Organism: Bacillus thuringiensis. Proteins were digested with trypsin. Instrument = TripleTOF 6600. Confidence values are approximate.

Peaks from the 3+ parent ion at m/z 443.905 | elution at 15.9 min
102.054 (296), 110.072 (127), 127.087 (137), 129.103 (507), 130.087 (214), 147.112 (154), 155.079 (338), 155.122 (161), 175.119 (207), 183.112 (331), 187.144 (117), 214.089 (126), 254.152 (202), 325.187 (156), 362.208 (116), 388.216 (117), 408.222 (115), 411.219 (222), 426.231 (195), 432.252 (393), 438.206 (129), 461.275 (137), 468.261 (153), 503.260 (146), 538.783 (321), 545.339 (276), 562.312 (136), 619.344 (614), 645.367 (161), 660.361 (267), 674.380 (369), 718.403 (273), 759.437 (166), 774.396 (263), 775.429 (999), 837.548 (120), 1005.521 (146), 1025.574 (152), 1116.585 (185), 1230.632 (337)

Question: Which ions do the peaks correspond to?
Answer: [(102.054, "E immonium"), (175.119, "y1"), (388.216, "y6++"), (408.222, "b4-H2O"), (426.231, "b4"), (545.339, "y4"), (674.380, "y5"), (775.429, "y6")]

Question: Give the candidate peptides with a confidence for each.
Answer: AEKPETEEKLR - 0.99

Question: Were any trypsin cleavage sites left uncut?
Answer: Missed sites: 1, after K9.